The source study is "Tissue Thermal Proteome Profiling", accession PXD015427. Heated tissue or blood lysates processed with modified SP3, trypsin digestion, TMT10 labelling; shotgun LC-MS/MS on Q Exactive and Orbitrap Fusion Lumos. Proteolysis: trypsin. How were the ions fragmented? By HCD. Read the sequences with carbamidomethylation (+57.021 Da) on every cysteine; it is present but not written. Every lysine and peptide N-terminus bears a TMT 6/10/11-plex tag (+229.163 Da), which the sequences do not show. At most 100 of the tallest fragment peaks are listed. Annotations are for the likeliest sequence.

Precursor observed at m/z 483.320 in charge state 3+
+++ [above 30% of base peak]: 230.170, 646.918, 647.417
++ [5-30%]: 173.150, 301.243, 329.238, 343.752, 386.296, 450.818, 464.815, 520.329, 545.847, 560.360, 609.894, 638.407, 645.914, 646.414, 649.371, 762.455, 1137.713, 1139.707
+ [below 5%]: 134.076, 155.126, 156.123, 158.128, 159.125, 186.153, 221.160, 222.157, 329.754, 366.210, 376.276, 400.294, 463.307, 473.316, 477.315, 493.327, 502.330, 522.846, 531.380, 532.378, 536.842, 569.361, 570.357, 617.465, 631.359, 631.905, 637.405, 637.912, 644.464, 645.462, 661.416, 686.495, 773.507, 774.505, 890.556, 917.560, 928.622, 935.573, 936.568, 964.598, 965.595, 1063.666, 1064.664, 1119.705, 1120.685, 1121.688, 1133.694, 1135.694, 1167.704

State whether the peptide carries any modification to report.
No.

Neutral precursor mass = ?
1446.938 Da, which is the difference m/z − 1.00728 multiplied by 3.

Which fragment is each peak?
376.276 → y1+ +K
463.307 → y2+ +S
520.329 → y3+ +G
649.371 → y4+ +E
762.455 → y5+ +L
1119.705 → y6+ +K
560.360 → y6++
329.238 → b1+ +V
686.495 → b2+ +K
343.752 → b2++
400.294 → b3++ +L
928.622 → b4+ +E
464.815 → b4++
493.327 → b5++ +G
536.842 → b6++ +S
631.359 → y4-H2O+
301.243 → a1+
477.315 → parent-H2O+++
230.170 → intact tag

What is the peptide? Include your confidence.
VKLEGSK, probability 99%

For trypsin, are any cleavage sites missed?
1, after K2.

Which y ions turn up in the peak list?
y1, y2, y3, y4, y5 and y6.

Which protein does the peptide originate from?
Protein RCC2 (Rcc2, F1LVV4), residues 93 to 99.

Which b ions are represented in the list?
b1, b2, b3, b4, b5 and b6.